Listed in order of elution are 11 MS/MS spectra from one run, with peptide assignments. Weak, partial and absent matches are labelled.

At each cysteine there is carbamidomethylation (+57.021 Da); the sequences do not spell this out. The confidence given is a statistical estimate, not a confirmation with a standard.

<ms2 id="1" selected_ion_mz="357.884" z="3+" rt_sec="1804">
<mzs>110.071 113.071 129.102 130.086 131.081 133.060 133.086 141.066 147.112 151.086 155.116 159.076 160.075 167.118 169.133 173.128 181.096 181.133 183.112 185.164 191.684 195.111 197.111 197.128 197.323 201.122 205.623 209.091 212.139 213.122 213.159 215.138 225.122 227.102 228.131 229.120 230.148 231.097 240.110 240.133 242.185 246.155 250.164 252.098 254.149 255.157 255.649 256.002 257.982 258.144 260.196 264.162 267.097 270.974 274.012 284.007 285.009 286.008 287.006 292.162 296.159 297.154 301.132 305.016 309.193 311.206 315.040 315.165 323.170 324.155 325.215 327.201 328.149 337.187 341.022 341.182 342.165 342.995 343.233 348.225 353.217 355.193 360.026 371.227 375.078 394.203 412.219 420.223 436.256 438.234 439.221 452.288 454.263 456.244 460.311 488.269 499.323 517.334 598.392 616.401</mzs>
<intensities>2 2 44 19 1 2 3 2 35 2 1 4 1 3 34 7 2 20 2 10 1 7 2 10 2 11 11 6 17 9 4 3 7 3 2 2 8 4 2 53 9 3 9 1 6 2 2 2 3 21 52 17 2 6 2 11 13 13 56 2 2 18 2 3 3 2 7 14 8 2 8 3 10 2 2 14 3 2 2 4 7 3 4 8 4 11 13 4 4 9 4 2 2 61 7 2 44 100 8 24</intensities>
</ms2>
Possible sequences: {"KTEPVGTVLK": "secure"}
Ions assigned:
147.11 → y1
260.20 → y2
460.31 → y4
517.33 → y5
616.40 → y6
230.15 → b2
456.24 → b4
129.10 → y1-H2O
130.09 → y1-NH3
242.19 → y2-H2O
499.32 → y5-H2O
250.16 → y5-H2O++
598.39 → y6-H2O
348.23 → y7-H2O++
212.14 → b2-H2O
213.12 → b2-NH3
341.18 → b3-H2O
342.17 → b3-NH3
438.23 → b4-H2O
439.22 → b4-NH3
454.26 → b9-H2O++
131.08 → internal-GT-CO
141.07 → internal-GT-H2O
159.08 → internal-GT
169.13 → internal-PV-CO
173.13 → internal-TV-CO
183.11 → internal-TV-H2O
185.16 → internal-VL-CO
197.13 → internal-PV
201.12 → internal-TV
209.09 → internal-EP-H2O
213.16 → internal-VL
227.10 → internal-EP
231.10 → internal-TE
240.13 → internal-VGT-H2O
254.15 → internal-PVG
258.14 → internal-VGT
328.15 → internal-TEP
371.23 → internal-GTVL

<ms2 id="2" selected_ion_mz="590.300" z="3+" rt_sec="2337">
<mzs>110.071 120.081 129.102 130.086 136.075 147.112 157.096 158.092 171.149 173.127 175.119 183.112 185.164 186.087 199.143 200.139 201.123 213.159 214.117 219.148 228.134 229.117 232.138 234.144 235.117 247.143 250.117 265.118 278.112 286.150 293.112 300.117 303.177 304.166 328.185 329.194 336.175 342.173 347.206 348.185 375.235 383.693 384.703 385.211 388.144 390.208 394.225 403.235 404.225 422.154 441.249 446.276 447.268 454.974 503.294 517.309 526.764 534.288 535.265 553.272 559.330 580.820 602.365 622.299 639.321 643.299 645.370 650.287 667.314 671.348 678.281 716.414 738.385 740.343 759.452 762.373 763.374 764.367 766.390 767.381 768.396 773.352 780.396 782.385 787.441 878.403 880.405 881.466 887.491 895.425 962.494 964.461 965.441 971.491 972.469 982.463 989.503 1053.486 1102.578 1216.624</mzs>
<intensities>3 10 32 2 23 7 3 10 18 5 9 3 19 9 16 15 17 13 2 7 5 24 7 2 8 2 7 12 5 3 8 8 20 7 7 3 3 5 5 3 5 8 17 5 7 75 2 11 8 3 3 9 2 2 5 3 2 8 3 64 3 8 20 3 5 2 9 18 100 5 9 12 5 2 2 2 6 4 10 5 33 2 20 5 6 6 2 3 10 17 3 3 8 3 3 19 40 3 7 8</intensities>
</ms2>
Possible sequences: {"(carb)-RFVGVNASDINYSAGR": "probable"}
Ions assigned:
175.12 → y1
232.14 → y2
303.18 → y3
390.21 → y4
553.27 → y5
667.31 → y6
780.40 → y7
895.43 → y8
982.46 → y9
1053.49 → y10
158.09 → y1-NH3
286.15 → y3-NH3
535.27 → y5-H2O
650.29 → y6-NH3
763.37 → y7-NH3
878.40 → y8-NH3
965.44 → y9-NH3
385.21 → b7-H2O++
129.10 → internal-VG-CO
157.10 → internal-VG
186.09 → internal-NA
200.14 → internal-IN-CO
201.12 → internal-DI-CO
214.12 → internal-VN
219.15 → internal-FV-CO
228.13 → internal-IN
229.12 → internal-DI
247.14 → internal-FV
250.12 → internal-NY-CO
278.11 → internal-NY
304.17 → internal-FVG
388.14 → internal-NASD
403.24 → internal-FVGV
120.08 → immonium F
136.08 → immonium Y

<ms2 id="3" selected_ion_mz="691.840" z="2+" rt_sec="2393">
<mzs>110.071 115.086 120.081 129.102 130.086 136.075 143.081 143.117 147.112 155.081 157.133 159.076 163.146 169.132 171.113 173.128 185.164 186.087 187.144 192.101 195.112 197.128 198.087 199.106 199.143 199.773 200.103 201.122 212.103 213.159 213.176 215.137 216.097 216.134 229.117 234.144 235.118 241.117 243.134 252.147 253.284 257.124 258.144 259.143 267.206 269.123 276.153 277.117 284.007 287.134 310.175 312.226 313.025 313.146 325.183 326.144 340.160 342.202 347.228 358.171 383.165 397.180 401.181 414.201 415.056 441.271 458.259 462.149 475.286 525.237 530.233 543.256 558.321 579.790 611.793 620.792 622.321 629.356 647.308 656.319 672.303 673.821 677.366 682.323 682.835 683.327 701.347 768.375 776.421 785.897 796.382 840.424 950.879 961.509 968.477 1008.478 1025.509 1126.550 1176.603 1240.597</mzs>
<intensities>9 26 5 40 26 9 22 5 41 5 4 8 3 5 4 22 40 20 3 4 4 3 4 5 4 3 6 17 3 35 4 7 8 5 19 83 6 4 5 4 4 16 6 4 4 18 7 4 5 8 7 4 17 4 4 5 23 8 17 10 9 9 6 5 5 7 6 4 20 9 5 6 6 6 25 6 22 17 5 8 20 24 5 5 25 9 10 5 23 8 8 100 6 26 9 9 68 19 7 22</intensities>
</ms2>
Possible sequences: {"AAGGTGQFAM(ox)QLSK": "secure"}
Ions assigned:
147.11 → y1
234.14 → y2
347.23 → y3
475.29 → y4
622.32 → y5
840.42 → y7
968.48 → y8
1025.51 → y9
1126.55 → y10
1240.60 → y12
656.32 → y13++
143.08 → b2
200.10 → b3
257.12 → b4
358.17 → b5
543.26 → b7
129.10 → y1-H2O
130.09 → y1-NH3
216.13 → y2-H2O
458.26 → y4-NH3
558.32 → y5-CH4SO
629.36 → y6-CH4SO
961.51 → y9-CH4SO
1008.48 → y9-NH3
1176.60 → y12-CH4SO
611.79 → y12-H2O++
647.31 → y13-H2O++
340.16 → b5-H2O
397.18 → b6-H2O
525.24 → b7-H2O
672.30 → b8-H2O
115.09 → a2
682.84 → p-H2O++
683.33 → p-NH3++
159.08 → internal-GT
173.13 → internal-LS-CO
186.09 → internal-GQ
198.09 → internal-GGT-H2O
201.12 → internal-LS
216.10 → internal-GGT
269.12 → internal-TGQ-H2O
287.13 → internal-TGQ
120.08 → immonium F

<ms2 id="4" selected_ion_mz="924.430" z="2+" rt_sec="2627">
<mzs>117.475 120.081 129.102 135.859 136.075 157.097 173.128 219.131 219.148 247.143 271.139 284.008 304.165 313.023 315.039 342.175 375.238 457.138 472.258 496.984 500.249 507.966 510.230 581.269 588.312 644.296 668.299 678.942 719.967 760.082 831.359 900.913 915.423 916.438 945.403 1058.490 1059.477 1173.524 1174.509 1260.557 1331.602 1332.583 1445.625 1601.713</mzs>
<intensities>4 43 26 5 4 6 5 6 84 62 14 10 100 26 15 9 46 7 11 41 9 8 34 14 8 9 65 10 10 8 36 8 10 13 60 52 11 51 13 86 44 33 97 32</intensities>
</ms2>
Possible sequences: {"FVGVNASDINYSAGRYD": "secure"}
Ions assigned:
510.23 → y4
581.27 → y5
668.30 → y6
831.36 → y7
945.40 → y8
1058.49 → y9
1173.52 → y10
1260.56 → y11
1445.63 → y13
1601.71 → y15
247.14 → b2
304.17 → b3
588.31 → b6
500.25 → b5-NH3
219.15 → a2
915.42 → p-H2O++
129.10 → internal-VG-CO
157.10 → internal-VG
271.14 → internal-GVN
342.18 → internal-GVNA
120.08 → immonium F
136.08 → immonium Y

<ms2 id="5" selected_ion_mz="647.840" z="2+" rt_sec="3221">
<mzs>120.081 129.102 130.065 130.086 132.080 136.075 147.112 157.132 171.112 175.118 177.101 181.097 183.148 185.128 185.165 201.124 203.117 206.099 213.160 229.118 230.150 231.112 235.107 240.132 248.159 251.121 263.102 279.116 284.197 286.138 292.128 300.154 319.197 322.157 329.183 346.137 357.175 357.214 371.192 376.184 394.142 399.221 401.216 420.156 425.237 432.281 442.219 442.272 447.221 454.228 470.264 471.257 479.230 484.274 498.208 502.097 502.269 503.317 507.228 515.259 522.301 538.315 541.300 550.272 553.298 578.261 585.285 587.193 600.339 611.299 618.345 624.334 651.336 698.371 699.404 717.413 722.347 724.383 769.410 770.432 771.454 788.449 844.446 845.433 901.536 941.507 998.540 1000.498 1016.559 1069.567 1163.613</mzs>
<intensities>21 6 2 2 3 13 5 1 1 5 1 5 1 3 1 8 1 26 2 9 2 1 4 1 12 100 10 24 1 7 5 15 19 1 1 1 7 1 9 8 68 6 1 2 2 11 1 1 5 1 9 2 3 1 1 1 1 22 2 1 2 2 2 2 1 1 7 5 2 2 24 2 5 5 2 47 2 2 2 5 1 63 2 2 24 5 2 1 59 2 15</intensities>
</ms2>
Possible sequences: {"MFDLAVDALATK": "secure"}
Ions assigned:
147.11 → y1
248.16 → y2
319.20 → y3
432.28 → y4
503.32 → y5
618.35 → y6
717.41 → y7
788.45 → y8
901.54 → y9
1016.56 → y10
279.12 → b2
394.14 → b3
507.23 → b4
578.26 → b5
129.10 → y1-H2O
130.09 → y1-NH3
230.15 → y2-H2O
600.34 → y6-H2O
699.40 → y7-H2O
770.43 → y8-H2O
998.54 → y10-H2O
251.12 → a2
479.23 → a4
157.13 → internal-LA-CO
171.11 → internal-AV
185.13 → internal-LA
201.12 → internal-DL-CO
229.12 → internal-DL
235.11 → internal-FD-CO
263.10 → internal-FD
284.20 → internal-LAV
286.14 → internal-AVD
300.15 → internal-DLA
357.18 → internal-AVDA
357.21 → internal-ALAT
371.19 → internal-DALA
376.18 → internal-FDL
399.22 → internal-DLAV
447.22 → internal-FDLA
120.08 → immonium F

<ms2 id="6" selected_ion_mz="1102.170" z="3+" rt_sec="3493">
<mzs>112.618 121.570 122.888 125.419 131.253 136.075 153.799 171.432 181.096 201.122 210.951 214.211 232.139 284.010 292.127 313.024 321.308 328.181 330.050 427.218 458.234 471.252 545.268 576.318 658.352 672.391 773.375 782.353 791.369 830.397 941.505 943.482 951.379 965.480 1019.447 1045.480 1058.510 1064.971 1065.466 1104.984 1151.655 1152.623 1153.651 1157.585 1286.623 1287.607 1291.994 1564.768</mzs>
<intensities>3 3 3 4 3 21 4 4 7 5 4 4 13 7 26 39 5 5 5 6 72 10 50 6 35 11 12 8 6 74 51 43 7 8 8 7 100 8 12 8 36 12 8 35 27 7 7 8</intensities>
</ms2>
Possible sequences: {"QAAM(ox)SHLLEMCVSGDLVCEVDLGDLSPEGR": "uncertain", "QAAMSHLLEM(ox)CVSGDLVCEVDLGDLSPEGR": "outside chance"}
The fragments leave the site open.
Ions assigned for the leading candidate:
232.14 → y2
181.10 → y3++
458.23 → y4
545.27 → y5
658.35 → y6
773.38 → y7
830.40 → y8
943.48 → y9
1058.51 → y10
1157.59 → y11
1286.62 → y12
1065.47 → b19-H2O++
201.12 → internal-LS
427.22 → internal-LSPE

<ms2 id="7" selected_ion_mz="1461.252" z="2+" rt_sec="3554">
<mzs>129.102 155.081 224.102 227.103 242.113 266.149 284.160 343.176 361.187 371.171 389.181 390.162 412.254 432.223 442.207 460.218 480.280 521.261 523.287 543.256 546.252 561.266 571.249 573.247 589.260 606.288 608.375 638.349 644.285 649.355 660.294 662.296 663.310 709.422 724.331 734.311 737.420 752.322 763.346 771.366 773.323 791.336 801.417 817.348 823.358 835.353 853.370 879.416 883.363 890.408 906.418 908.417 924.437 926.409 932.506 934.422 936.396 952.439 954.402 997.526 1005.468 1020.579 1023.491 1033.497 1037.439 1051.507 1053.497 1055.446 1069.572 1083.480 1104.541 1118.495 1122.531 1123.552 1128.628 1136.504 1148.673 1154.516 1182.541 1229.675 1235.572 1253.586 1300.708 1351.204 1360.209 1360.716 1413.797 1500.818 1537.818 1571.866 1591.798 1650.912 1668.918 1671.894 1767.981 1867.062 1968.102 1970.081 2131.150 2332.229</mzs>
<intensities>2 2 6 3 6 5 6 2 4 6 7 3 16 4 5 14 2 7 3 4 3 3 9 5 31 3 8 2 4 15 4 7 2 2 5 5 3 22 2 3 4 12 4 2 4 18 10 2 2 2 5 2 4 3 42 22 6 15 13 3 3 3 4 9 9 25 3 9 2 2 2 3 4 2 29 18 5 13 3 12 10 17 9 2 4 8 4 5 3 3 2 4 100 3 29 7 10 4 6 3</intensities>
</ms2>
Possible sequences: {"MAPGSFAEYTVVPASIATPVPSVKPEYL": "secure"}
Ions assigned:
521.26 → y4
649.36 → y5
932.51 → y8
1128.63 → y10
1229.68 → y11
1300.71 → y12
1413.80 → y13
1500.82 → y14
1571.87 → y15
1668.92 → y16
1767.98 → y17
1867.06 → y18
1968.10 → y19
2131.15 → y20
1360.21 → y26++
662.30 → b7
791.34 → b8
954.40 → b9
1055.45 → b10
1154.52 → b11
1253.59 → b12
1650.91 → y16-H2O
1351.20 → y26-H2O++
573.25 → b6-H2O
644.29 → b7-H2O
773.32 → b8-H2O
936.40 → b9-H2O
1037.44 → b10-H2O
1136.50 → b11-H2O
1235.57 → b12-H2O
763.35 → a8
926.41 → a9
155.08 → internal-PG
224.10 → internal-PGS-H2O
227.10 → internal-PE
242.11 → internal-PGS
266.15 → internal-VPS-H2O
284.16 → internal-VPS
389.18 → internal-PGSF
390.16 → internal-PEY
412.25 → internal-PSVK
460.22 → internal-PGSFA
480.28 → internal-PVPSV
589.26 → internal-PGSFAE
608.38 → internal-PVPSVK
638.35 → internal-PSVKPE
1360.72 → y26++ isotope

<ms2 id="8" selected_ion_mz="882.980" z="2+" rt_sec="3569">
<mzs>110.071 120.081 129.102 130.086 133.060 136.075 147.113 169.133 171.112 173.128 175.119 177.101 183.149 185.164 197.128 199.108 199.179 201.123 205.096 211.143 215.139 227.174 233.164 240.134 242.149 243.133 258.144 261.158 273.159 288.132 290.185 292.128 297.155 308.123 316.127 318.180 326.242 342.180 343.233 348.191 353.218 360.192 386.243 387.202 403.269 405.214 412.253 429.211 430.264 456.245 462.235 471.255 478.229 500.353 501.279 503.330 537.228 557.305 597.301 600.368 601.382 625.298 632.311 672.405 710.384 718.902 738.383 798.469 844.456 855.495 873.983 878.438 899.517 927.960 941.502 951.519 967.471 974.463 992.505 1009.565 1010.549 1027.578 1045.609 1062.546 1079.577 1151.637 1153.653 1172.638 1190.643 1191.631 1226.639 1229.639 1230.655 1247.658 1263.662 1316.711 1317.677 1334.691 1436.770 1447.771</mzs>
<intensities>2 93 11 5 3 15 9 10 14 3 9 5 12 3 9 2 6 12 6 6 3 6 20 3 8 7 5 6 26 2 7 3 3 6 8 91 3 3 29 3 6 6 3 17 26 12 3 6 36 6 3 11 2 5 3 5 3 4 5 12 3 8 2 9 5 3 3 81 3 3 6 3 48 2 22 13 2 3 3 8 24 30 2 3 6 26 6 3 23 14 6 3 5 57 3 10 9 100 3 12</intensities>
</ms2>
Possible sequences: {"IGFISGYQTPTGLSPVK": "secure"}
Ions assigned:
147.11 → y1
343.23 → y3
430.26 → y4
600.37 → y6
798.47 → y8
899.52 → y9
1027.58 → y10
1190.64 → y11
1247.66 → y12
1334.69 → y13
1447.77 → y14
171.11 → b2
318.18 → b3
738.38 → b7
129.10 → y1-H2O
130.09 → y1-NH3
412.25 → y4-H2O
1009.57 → y10-H2O
1010.55 → y10-NH3
1172.64 → y11-H2O
1229.64 → y12-H2O
557.31 → b6-H2O
1317.68 → b13-H2O
290.19 → a3
710.38 → a7
169.13 → internal-PV-CO
173.13 → internal-IS-CO
177.10 → internal-GF-CO
197.13 → internal-PV
199.11 → internal-TP
201.12 → internal-IS
205.10 → internal-GF
233.16 → internal-FI-CO
240.13 → internal-ISG-H2O
258.14 → internal-ISG
261.16 → internal-FI
292.13 → internal-YQ
308.12 → internal-SGY
348.19 → internal-FIS
405.21 → internal-GFIS
456.25 → internal-PTGLS
120.08 → immonium F
136.08 → immonium Y

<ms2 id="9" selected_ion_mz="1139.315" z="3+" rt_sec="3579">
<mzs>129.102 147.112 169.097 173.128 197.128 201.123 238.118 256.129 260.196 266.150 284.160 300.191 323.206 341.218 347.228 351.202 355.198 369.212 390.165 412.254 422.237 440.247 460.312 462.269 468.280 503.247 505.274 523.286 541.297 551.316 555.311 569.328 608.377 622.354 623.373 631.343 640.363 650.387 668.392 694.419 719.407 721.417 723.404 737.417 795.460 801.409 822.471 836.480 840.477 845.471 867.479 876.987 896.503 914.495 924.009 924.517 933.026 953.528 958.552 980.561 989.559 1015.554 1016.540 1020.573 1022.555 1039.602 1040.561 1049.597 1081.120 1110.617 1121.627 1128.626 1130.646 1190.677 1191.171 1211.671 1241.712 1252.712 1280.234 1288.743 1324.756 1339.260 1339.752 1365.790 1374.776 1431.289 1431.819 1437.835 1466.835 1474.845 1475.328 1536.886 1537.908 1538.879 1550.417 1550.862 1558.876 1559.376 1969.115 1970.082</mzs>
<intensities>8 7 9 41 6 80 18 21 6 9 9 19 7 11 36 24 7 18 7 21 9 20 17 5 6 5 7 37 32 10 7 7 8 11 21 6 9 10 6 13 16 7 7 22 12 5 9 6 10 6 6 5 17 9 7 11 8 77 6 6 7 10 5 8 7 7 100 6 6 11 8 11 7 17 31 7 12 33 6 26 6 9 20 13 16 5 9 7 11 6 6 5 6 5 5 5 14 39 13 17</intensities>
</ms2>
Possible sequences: {"TVVPASIATPVPSVKPEYLTLLVSGTTAYISLK": "secure"}
Ions assigned:
147.11 → y1
260.20 → y2
347.23 → y3
460.31 → y4
623.37 → y5
694.42 → y6
795.46 → y7
896.50 → y8
953.53 → y9
1040.56 → y10
1252.71 → y12
1365.79 → y13
1466.84 → y14
1190.68 → y22++
1288.74 → y24++
1339.26 → y25++
1374.78 → y26++
1474.85 → y28++
1558.88 → y30++
201.12 → b2
300.19 → b3
468.28 → b5
555.31 → b6
668.39 → b7
840.48 → b9
129.10 → y1-H2O
440.25 → y8-NH3++
1022.56 → y10-H2O
1121.63 → y11-H2O
1280.23 → y24-NH3++
650.39 → b7-H2O
721.42 → b8-H2O
822.47 → b9-H2O
1130.65 → b22-NH3++
173.13 → a2
169.10 → internal-PA
197.13 → internal-VP
238.12 → internal-PAS-H2O
256.13 → internal-PAS
266.15 → internal-VPS-H2O
284.16 → internal-VPS
355.20 → internal-KPE
369.21 → internal-PASI
390.17 → internal-PEY
412.25 → internal-PSVK
503.25 → internal-PEYL
541.30 → internal-PASIAT
608.38 → internal-PVPSVK
1191.17 → y22++ isotope
1339.75 → y25++ isotope
1559.38 → y30++ isotope

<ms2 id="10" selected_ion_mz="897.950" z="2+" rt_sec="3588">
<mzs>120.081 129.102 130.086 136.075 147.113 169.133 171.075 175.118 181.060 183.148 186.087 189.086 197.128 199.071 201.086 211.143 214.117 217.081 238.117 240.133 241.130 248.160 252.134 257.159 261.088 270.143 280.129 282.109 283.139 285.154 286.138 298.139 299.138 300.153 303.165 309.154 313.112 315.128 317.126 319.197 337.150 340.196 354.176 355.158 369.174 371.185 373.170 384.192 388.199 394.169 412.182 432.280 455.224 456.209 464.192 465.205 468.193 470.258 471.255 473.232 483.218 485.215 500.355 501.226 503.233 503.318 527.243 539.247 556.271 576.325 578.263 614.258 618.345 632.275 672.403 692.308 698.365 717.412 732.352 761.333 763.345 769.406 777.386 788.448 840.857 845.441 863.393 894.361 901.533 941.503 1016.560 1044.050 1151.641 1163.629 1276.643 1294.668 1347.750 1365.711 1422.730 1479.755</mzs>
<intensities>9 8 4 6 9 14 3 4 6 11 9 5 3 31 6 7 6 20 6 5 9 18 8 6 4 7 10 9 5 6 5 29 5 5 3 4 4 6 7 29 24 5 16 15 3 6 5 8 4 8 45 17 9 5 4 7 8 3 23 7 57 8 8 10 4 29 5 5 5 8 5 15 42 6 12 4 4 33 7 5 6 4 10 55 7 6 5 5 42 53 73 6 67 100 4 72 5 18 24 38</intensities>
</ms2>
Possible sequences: {"ESVGGAMFDLAVDALATK": "secure"}
Ions assigned:
147.11 → y1
248.16 → y2
319.20 → y3
432.28 → y4
503.32 → y5
618.35 → y6
717.41 → y7
788.45 → y8
901.53 → y9
1016.56 → y10
1163.63 → y11
1294.67 → y12
1365.71 → y13
1422.73 → y14
1479.76 → y15
217.08 → b2
373.17 → b4
501.23 → b6
632.28 → b7
894.36 → b9
129.10 → y1-H2O
130.09 → y1-NH3
199.07 → b2-H2O
298.14 → b3-H2O
355.16 → b4-H2O
412.18 → b5-H2O
483.22 → b6-H2O
614.26 → b7-H2O
761.33 → b8-H2O
189.09 → a2
473.23 → a6
186.09 → internal-GGA
214.12 → internal-VGG
285.15 → internal-VGGA
286.14 → internal-AVD
300.15 → internal-DLA
317.13 → internal-GGAM
120.08 → immonium F

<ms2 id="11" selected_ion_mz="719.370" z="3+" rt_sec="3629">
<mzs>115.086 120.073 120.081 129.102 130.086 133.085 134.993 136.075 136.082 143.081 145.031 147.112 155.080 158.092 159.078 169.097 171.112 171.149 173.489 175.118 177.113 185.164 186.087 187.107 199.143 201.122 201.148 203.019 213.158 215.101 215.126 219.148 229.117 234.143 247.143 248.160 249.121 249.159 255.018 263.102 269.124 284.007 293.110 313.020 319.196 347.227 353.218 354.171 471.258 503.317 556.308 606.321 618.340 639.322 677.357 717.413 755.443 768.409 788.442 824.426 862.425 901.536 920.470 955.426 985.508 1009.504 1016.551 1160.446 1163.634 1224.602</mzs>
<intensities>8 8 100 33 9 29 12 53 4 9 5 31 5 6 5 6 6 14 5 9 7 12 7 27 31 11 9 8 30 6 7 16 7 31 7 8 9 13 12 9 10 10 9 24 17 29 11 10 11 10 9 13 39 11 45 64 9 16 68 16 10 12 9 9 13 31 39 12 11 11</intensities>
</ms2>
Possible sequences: {"VVYESVGGAMFDLAVDALATK": "secure"}
Ions assigned:
147.11 → y1
248.16 → y2
319.20 → y3
503.32 → y5
618.34 → y6
717.41 → y7
788.44 → y8
901.54 → y9
1016.55 → y10
1163.63 → y11
199.14 → b2
677.36 → b6
862.43 → b9
129.10 → y1-H2O
130.09 → y1-NH3
639.32 → y12-NH3++
824.43 → y17-H2O++
171.15 → a2
169.10 → internal-SV-H2O
171.11 → internal-AV
186.09 → internal-GGA
187.11 → internal-SV
201.12 → internal-DL-CO
215.10 → internal-VD
229.12 → internal-DL
263.10 → internal-FD
293.11 → internal-YE
120.08 → immonium F
136.08 → immonium Y

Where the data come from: Sample: Homo sapiens. The method of fragmentation was HCD.